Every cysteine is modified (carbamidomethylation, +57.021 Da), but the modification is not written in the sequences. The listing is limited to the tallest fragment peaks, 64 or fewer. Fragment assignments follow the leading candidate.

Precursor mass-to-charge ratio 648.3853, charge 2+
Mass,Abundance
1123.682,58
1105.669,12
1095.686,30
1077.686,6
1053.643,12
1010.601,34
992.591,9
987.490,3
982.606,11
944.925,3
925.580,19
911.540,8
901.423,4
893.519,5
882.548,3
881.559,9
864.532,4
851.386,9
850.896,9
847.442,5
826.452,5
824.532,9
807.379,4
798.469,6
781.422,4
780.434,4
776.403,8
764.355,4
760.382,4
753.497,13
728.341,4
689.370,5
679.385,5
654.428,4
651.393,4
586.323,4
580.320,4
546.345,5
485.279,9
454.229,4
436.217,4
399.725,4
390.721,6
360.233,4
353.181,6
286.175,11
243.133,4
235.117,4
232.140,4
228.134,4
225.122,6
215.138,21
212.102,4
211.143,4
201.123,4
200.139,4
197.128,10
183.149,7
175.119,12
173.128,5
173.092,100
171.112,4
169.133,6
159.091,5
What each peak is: 173.092 (y2) | 286.175 (y3) | 654.428 (y6) | 753.497 (y7) | 824.532 (y8) | 925.580 (y9) | 1053.643 (y10) | 243.133 (b2) | 399.725 (b7++) | 1010.601 (b9) | 1123.682 (b10) | 225.122 (b2-H2O) | 353.181 (b3-H2O) | 454.229 (b4-H2O) | 780.434 (b7-H2O) | 781.422 (b7-NH3) | 390.721 (b7-H2O++) | 893.519 (b8-H2O) | 992.591 (b9-H2O) | 1105.669 (b10-H2O) | 215.138 (a2) | 982.606 (a9) | 1095.686 (a10) | 171.112 (AV internal) | 183.149 (LP-CO internal) | 211.143 (LP internal)
Putative peptide: EIQTAVRLVLPG
Certainty: 99%
Calculated mass: 1294.7609 Da
Error: -3.7 ppm
Intensity explained: 66%
Cleavages seen: 8 of 11
Precursor neutral mass: 1294.756 Da

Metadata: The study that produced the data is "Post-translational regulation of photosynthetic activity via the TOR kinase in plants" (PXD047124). The sample derives from Nicotiana benthamiana. The sample: material: leaf; treatment: vehicle (DMSO). Peptides were produced with trypsin as the protease. Fragmentation: HCD; instrument: Q Exactive.